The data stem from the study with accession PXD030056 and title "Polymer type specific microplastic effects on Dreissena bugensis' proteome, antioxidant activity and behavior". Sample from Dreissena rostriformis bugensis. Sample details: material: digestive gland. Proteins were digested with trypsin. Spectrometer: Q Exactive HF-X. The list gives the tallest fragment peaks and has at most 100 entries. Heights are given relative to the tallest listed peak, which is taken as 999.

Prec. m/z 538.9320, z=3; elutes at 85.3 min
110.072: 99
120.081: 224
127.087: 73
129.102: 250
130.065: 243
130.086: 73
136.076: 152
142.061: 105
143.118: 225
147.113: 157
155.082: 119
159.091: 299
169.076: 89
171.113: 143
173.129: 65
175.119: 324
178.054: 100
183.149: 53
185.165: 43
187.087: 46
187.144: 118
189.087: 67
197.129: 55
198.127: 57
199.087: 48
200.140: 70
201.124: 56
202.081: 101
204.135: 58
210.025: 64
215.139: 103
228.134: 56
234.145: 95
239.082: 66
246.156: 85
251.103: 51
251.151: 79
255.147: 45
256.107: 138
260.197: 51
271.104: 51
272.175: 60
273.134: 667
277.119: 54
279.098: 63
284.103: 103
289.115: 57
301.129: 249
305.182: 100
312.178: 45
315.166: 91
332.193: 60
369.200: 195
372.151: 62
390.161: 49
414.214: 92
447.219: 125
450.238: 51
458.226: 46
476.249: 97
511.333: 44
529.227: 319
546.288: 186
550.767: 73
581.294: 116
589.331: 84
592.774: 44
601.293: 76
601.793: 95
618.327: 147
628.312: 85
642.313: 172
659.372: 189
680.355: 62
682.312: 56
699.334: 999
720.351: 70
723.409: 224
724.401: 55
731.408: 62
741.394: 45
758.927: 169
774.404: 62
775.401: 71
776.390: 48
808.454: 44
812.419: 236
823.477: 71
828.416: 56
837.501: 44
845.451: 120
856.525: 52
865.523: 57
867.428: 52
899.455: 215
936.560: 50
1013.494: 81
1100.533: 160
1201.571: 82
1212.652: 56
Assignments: 175.119: y1+ | 312.178: y2+ | 369.200: y3+ | 529.227: y4+ | 642.313: y5+ | 699.334: y6+ | 812.419: y7+ | 899.455: y8+ | 1013.494: y9+ | 1100.533: y10+ | 550.767: y10++ | 1201.571: y11+ | 601.293: y11++ | 301.129: b2+ | 414.214: b3+ | 682.312: y6-NH3+ | 592.774: y11-NH3++ | 284.103: b2-NH3+ | 273.134: a2+ | 271.104: SNS-H2O internal | 289.115: SNS internal | 315.166: NSL internal | 390.161: TSNS internal | 110.072: Imm-H | 159.091: Imm-W | 601.793: y11++ isotope
Match: NWITSNSLGLC[+57.0215]GHR (confidence 99%)
PTMs: carbamidomethylation on C11
Formula: C68H107N23O21S
Theoretical neutral mass: 1613.7733 Da
Backbone bonds with an ion: 12 of 13
Precursor neutral mass: 1613.774 Da